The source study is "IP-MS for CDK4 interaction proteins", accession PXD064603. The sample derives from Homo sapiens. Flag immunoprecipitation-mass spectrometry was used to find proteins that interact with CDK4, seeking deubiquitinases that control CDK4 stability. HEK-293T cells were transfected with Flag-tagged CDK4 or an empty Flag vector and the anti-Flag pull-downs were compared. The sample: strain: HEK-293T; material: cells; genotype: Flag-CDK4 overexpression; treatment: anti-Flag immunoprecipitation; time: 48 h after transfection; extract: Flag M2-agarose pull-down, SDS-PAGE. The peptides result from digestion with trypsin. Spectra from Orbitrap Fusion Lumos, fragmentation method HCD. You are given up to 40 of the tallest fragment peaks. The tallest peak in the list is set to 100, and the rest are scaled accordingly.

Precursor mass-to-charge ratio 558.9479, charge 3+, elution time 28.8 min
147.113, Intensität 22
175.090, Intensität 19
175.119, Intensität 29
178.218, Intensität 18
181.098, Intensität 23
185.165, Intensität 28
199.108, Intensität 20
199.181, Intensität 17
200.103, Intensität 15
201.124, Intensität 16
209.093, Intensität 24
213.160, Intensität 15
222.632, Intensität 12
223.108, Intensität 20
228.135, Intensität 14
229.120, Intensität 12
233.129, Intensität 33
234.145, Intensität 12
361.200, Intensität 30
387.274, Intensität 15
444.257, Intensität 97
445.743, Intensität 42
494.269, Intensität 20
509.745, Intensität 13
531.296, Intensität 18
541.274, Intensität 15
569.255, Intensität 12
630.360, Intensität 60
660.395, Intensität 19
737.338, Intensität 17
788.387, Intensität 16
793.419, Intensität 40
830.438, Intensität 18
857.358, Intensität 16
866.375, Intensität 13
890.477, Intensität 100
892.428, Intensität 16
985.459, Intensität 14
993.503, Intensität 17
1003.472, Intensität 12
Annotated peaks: 175.119 is y1, 222.632 is y4²⁺, 444.257 is y4, 541.274 is y5-H2O, 569.255 is b5, 788.387 is y14²⁺, 830.438 is y8, 985.459 is b9-H2O, 993.503 is y9, 1003.472 is b9
Candidate: VSC[+71.0371]AHIYSALDPTAR
Chance of being right: 70%
Alternative assignments: something else (30%)
Observed mass: 1673.822 Da